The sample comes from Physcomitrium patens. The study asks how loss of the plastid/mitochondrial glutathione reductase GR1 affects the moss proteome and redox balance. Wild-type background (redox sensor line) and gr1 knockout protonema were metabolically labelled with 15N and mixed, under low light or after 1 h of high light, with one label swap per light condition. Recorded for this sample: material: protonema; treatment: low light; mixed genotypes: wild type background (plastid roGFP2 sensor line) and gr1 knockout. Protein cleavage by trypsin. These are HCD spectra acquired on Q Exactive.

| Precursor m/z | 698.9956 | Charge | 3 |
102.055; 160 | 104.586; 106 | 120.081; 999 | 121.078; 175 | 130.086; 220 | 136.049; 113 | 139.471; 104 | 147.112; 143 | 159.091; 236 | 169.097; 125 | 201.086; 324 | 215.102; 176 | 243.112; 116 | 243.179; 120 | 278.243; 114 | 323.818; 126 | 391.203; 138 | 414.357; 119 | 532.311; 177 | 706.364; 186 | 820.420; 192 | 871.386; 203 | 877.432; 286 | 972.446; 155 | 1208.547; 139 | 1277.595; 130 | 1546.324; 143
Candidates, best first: {"VDAWDGNLFAEGNSSSGAAVK": "highly likely"}
Modified residues: none
Molecular formula: C90H135N25O33
Theoretical neutral mass: 2093.9654 Da
Precursor mass error: -0.2 ppm
Backbone bonds with an ion: 7 of 20
Measured neutral mass: 2093.965 Da
Fragment matches:
y1+	147.112
y6+	532.311
y8+	706.364
y9+	820.420
y10+	877.432
b2+	215.102
b8+	871.386
y1-NH3+	130.086
int. AE	201.086
E immonium	102.055
F immonium	120.081
W immonium	159.091